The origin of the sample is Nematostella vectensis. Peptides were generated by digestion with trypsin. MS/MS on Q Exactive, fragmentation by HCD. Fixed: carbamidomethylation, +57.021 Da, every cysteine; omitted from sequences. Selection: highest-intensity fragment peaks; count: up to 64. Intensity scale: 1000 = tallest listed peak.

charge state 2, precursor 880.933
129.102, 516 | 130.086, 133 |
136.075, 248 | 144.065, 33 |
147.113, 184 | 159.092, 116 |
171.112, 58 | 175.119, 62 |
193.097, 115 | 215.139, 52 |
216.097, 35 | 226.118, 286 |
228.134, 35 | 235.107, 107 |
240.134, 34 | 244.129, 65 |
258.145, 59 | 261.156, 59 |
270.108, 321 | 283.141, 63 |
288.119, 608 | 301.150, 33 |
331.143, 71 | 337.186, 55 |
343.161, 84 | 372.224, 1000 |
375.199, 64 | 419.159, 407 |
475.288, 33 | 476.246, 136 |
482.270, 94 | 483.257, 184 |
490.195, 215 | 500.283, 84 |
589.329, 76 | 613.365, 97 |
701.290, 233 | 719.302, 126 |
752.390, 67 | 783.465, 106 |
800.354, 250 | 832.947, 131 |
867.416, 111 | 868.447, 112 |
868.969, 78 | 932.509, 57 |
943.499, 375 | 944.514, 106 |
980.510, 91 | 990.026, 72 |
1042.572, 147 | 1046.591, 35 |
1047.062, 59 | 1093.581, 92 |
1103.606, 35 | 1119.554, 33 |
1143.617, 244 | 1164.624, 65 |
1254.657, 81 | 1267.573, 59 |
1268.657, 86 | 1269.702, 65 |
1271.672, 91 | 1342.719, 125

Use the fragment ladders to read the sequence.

The precursor appears at m/z 880.933 with charge 2+; its neutral mass is 1759.851 Da.

We read the y series from the C-terminus, starting from water plus a proton (19.018):
y1 147.113: +128.095 = K
y3 372.224: +225.111 = tentatively P + Q, order unknown
y4 500.283: +128.059 = Q
y5 613.365: +113.082 = L/I
y7 783.465: +170.100 = tentatively A + V, or G + L/I, order unknown
y8 943.499: +160.034 = C(+57.02)
y9 1042.572: +99.073 = V
y10 1143.617: +101.045 = T
y11 1271.672: +128.055 = Q
y12 1342.719: +71.047 = A
What is left from the last y ion to MH+: 418.14 = a stretch that the mass alone does not identify

The b-ion series, read from the N-terminus, with a start of 1.007 (one proton):
b1 144.065: +143.058 = T with the terminal +42.01
b3 288.119: +144.054 = tentatively G + S, order unknown
b4 419.159: +131.040 = M
b5 490.195: +71.036 = A
b7 719.302: +229.107 = tentatively Q + T, order unknown

Result: (ac)-T[gap 144.054]MAQTVC[gap 170.100]LQ[gap 225.111]K, incomplete where a mass is shown. Mass does not tell L from I, so L stands for either.

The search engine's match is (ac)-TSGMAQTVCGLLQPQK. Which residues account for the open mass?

SG accounts for the 144.054 gap (calc. 144.053).
GL accounts for the 170.100 gap (calc. 170.106).
PQ accounts for the 225.111 gap (calc. 225.111).
Total: 1759.860 Da calculated, 1759.851 Da from the precursor.

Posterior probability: 99%
What each peak is:
ion	m/z
y1+	147.113
y3+	372.224
y4+	500.283
y5+	613.365
y7+	783.465
y8+	943.499
y9+	1042.572
y10+	1143.617
y11+	1271.672
y12+	1342.719
b1+	144.065
b3+	288.119
b4+	419.159
b5+	490.195
b7+	719.302
y1-H2O+	129.102
y1-NH3+	130.086
y2-NH3+	258.145
y4-H2O+	482.270
y4-NH3+	483.257
y11-NH3+	1254.657
b3-H2O+	270.108
b7-H2O+	701.290
b8-H2O+	800.354
internal GL	171.112
internal QP	226.118
internal AQT-H2O	283.141
internal AQT	301.150
internal MAQ	331.143